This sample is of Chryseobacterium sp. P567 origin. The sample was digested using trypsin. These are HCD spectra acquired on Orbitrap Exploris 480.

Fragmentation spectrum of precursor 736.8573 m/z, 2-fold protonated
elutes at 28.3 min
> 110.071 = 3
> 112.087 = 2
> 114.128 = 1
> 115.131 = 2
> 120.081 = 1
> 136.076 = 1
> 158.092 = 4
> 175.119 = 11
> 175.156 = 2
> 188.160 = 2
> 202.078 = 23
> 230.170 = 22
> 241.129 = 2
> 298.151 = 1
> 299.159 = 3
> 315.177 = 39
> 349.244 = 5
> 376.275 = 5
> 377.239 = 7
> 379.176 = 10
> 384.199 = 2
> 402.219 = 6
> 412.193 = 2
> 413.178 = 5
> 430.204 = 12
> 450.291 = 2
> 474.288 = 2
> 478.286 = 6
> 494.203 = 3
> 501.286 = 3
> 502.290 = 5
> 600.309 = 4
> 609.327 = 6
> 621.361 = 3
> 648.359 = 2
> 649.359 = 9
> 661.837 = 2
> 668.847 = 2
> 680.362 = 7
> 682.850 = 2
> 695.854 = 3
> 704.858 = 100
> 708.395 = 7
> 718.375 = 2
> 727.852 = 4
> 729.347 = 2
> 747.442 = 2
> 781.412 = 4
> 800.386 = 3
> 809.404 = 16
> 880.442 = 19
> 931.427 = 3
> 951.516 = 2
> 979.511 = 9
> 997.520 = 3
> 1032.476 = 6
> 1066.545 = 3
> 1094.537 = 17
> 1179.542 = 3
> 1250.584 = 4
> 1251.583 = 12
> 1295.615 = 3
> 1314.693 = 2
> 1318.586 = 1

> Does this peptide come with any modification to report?
Yes, the peptide bears a TMT 6/10/11-plex tag on the N-terminus, deamidation on N8 and oxidation on M10.

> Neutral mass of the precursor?
Mass (neutral) 1471.700 Da, computed as (m/z − 1.00728) × 2.

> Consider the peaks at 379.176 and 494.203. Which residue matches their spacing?
Gap of 115.027 observed, consistent with residue mass 115.027 for asparagine (N) with deamidation.

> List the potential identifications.
1) [TMT6plex]-FTMAEAVN[Deamidated]GM[Oxidation]R 99%

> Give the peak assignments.
Imm-R-NH3 at 112.087, Imm-F at 120.081, y1-NH3 at 158.092, y1 at 175.119, whole tag at 230.170, y3-CH4SO at 315.177, a1 at 349.244, b1 at 377.239, y3 at 379.176, y4-CH4SO at 430.204, a2 at 450.291, b2 at 478.286, y4 at 494.203, y6-CH4SO at 600.309, b3 at 609.327, b4 at 680.362, p-CH4SO++ at 704.858, p-H2O++ at 727.852, y7-CH4SO at 729.347, a5 at 781.412, y8-CH4SO at 800.386, b5 at 809.404, b6 at 880.442, y9-CH4SO at 931.427, a7 at 951.516, b7 at 979.511, y10-CH4SO at 1032.476, a8 at 1066.545, b8 at 1094.537

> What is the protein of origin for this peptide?
S9 family peptidase (EU348_13910, A0A411DPE0, Chryseobacterium indologenes), residues 24 to 34 (not unique: other genes encoding it, 5).